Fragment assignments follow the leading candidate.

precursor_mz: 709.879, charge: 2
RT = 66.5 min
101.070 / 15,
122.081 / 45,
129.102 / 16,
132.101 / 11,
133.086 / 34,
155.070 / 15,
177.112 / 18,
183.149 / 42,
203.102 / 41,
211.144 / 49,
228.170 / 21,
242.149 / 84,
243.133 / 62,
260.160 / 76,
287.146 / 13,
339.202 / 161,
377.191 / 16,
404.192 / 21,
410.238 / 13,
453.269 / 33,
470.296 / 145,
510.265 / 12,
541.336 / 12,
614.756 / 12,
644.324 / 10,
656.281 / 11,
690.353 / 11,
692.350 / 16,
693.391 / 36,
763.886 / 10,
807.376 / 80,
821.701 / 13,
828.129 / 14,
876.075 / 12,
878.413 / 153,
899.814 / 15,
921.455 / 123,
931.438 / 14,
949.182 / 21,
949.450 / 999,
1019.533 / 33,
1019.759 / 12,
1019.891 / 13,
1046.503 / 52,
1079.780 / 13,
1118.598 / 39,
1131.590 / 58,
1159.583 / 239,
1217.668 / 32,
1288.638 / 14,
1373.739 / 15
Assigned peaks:
imm. Q 101.070
y1 132.101
int. PL-CO 183.149
int. PL 211.144
y2-H2O 242.149
y2-NH3 243.133
y2 260.160
int. PLQ 339.202
b3 377.191
b7^2+ 404.192
int. APLQ 410.238
y4-NH3 453.269
y4 470.296
y5 541.336
b12^2+ 644.324
b6 692.350
b7 807.376
b8 878.413
a9 921.455
b9-H2O 931.438
b9 949.450
b10 1046.503
a11 1131.590
b11 1159.583
Assignment: RGYPFADAAPLQL
Est. probability: 99%
Matched intensity: 82%; Bonds covered: 8 of 12; Source protein: SIVA1 protein (SIVA1, Q3SZQ4); Position in protein: 4-16; Species: Bos taurus; Residues the ladder does not order: R1-Y3, P4-A6

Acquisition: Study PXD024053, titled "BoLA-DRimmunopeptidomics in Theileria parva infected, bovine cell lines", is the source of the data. This sample is of Bos taurus origin. Proteolytic digestion was not part of the sample preparation.